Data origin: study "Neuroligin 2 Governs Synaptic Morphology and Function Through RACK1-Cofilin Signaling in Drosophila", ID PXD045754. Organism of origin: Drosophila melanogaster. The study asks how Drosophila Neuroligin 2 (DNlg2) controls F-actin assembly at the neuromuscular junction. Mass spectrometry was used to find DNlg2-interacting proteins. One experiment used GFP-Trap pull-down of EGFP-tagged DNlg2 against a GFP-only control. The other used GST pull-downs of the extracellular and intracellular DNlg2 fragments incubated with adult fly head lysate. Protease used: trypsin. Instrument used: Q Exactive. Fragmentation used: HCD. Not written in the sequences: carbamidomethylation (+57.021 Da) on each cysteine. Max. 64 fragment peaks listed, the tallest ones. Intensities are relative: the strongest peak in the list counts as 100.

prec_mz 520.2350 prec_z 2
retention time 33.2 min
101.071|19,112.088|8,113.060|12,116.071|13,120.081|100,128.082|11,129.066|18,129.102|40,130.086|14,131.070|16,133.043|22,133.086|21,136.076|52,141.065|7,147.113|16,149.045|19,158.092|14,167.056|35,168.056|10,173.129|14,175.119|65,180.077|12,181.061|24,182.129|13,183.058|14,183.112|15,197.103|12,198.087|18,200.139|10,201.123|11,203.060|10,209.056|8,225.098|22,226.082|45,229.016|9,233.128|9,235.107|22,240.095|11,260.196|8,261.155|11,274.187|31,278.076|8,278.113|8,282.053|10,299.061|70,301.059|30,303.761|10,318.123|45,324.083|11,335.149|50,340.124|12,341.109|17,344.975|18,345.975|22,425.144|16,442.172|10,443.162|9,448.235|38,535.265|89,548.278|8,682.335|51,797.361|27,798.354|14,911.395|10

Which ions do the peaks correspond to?
- a1, 101.071
- imm(R-NH3), 112.088
- imm(F), 120.081
- imm(C(cam)), 133.043
- y1-NH3, 158.092
- SI-CO internal, 173.129
- y1, 175.119
- SI-H2O internal, 183.112
- SI internal, 201.123
- b2-H2O, 225.098
- b2-NH3, 226.082
- FS internal, 235.107
- y2-NH3, 318.123
- y2, 335.149
- b3-H2O, 340.124
- b3-NH3, 341.109
- y3, 448.235
- y4, 535.265
- y5, 682.335
- y6, 797.361
- y7, 911.395

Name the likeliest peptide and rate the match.
QNDFSICR
Conf.: 99%

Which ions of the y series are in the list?
y1, y2, y3, y4, y5, y6 and y7.